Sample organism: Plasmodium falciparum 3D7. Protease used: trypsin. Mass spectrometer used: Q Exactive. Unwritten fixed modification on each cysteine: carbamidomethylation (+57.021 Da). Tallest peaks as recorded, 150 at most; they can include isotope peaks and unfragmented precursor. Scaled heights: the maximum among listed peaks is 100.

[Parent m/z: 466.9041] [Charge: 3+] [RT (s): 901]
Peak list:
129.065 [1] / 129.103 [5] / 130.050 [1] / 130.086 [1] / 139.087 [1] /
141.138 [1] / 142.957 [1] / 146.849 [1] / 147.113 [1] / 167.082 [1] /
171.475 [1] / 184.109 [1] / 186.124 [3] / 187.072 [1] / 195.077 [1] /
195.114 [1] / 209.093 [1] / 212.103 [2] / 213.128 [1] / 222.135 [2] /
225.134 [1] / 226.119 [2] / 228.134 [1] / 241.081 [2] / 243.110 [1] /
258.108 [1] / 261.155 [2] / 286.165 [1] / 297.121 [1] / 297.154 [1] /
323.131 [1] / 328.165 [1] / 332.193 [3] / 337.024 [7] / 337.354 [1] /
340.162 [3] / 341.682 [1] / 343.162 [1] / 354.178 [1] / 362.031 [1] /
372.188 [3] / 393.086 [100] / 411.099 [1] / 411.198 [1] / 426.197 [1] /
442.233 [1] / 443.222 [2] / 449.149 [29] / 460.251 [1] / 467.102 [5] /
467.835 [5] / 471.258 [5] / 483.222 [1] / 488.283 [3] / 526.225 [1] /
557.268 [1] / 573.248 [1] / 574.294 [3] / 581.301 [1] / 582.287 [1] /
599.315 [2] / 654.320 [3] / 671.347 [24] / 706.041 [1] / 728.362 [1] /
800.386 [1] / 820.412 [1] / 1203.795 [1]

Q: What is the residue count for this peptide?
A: 13 residues.

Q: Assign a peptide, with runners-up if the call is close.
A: GKGEVQEPNQANK
Probability: 99%

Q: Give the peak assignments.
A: [(129.103, "y(1)-18"), (130.086, "y(1)-17"), (147.113, "y(1)"), (186.124, "b(2)"), (225.134, "b(3)-18"), (226.119, "b(3)-17"), (261.155, "y(2)"), (332.193, "y(3)"), (340.162, "internal PNQ"), (354.178, "b(4)-18"), (372.188, "b(4)"), (411.198, "internal PNQA"), (443.222, "y(4)-17"), (460.251, "y(4)"), (471.258, "b(5)"), (557.268, "y(5)-17"), (574.294, "y(5)"), (581.301, "b(6)-18"), (582.287, "b(6)-17"), (599.315, "b(6)"), (654.320, "y(6)-17"), (671.347, "y(6)"), (728.362, "b(7)"), (800.386, "y(7)")]

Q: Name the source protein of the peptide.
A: Merozoite surface protein 2 (MSP2, P50498), residues 133 to 145.

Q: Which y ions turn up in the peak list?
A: y1, y2, y3, y4, y5, y6 and y7.

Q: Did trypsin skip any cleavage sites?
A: 1, C-terminal to K2.

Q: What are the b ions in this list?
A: b2, b4, b5, b6 and b7.